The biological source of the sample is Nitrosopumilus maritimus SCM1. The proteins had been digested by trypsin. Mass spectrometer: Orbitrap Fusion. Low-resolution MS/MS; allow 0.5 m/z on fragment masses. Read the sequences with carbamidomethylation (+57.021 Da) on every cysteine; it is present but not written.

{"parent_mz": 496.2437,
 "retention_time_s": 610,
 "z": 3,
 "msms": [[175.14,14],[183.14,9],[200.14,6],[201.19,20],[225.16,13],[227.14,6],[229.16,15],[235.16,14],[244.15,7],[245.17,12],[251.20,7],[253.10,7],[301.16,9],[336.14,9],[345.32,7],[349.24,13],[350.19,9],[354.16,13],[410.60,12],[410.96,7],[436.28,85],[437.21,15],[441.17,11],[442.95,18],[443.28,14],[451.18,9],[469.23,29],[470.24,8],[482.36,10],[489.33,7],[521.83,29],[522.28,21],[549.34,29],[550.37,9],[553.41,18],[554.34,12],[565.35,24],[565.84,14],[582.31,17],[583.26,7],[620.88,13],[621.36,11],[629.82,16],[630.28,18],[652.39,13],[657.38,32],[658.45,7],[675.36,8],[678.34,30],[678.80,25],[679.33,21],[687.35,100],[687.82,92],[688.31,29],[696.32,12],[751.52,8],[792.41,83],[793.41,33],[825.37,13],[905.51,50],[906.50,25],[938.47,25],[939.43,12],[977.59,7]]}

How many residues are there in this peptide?
Its length is 13 residues.

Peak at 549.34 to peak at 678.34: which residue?
The distance between the peaks is 129.00, which fits the residue mass of glutamate (E), 129.04.

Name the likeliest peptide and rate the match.
1. IDESHINEISSSR (confidence 99%)

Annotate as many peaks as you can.
y1 = 175.14 | y3 = 349.24 | y4 = 436.28 | y5 = 549.34 | y6 = 678.34 | y7 = 792.41 | y8 = 905.51 | y9²⁺ = 521.83 | y10²⁺ = 565.35 | y11²⁺ = 629.82 | y12²⁺ = 687.35 | b2 = 229.16 | b5 = 582.31 | b8 = 938.47 | y2-H2O = 244.15 | y2-NH3 = 245.17 | a2 = 201.19 | y4 isotope = 437.21 | y5 isotope = 550.37 | b5 isotope = 583.26 | y7 isotope = 793.41 | y8 isotope = 906.50 | b8 isotope = 939.43

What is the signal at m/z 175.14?
m/z 175.14 corresponds to y1, i.e. the last residue (R), charge 1+.